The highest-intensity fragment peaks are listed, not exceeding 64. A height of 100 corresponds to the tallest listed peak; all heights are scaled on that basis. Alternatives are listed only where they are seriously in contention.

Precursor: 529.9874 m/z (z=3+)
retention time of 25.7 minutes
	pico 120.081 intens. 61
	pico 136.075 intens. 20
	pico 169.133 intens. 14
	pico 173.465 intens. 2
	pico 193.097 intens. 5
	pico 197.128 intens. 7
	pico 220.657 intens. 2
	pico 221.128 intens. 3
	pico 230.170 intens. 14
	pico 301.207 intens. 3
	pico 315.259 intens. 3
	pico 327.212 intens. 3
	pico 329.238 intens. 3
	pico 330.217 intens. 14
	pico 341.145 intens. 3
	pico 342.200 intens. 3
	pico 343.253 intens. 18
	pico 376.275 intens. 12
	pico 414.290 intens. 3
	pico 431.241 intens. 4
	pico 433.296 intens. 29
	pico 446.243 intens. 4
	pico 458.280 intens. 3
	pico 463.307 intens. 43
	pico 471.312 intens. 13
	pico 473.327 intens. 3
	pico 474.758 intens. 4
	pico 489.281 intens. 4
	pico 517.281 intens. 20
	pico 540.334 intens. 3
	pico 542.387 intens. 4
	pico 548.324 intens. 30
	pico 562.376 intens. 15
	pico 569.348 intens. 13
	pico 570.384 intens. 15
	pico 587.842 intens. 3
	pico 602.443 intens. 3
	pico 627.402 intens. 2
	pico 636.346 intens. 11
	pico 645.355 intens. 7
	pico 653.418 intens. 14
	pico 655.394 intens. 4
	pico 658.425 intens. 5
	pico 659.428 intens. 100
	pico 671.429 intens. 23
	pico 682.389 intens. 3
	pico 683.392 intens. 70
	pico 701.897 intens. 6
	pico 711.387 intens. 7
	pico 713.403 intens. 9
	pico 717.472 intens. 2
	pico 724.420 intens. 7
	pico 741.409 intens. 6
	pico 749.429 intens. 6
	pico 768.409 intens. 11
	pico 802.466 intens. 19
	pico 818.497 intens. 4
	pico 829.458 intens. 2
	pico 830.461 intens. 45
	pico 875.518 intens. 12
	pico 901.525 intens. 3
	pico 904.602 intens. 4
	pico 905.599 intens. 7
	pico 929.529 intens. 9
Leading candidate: [+229.1629]-LPENFVPVSK[+229.1629]
ID confidence: 0.99
Chemical formula: C69[13C]8H124N14[15N]2O19
Theoretical neutral mass: 1586.9438 Da
Precursor mass error: -2.1 ppm
Matched intensity: 58%
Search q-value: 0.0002
Taxon: Chaetomium thermophilum
Explained peaks:
- immonium F, 120.081
- internal VP-CO, 169.133
- internal VP, 197.128
- tag ion, 230.170
- a1, 315.259
- y4 2+, 330.217
- internal PEN, 341.145
- b1, 343.253
- y1, 376.275
- y2, 463.307
- y3, 562.376
- b3, 569.348
- a4, 655.394
- y4, 659.428
- b4, 683.392
- a5, 802.466
- b5, 830.461
- b6, 929.529

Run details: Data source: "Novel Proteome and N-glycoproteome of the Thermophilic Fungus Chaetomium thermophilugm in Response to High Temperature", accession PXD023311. Taxonomy: Thermochaetoides thermophila. Conditions of this sample: strain: CGMCC 3.17990; material: mycelium; medium: CCM medium; time: 3 days growth; temperature: 30, 50 and 55 °C mixed in one TMT set; fraction: 15. Proteins were proteolysed with trypsin. MS/MS on Q Exactive Plus, fragmentation by HCD.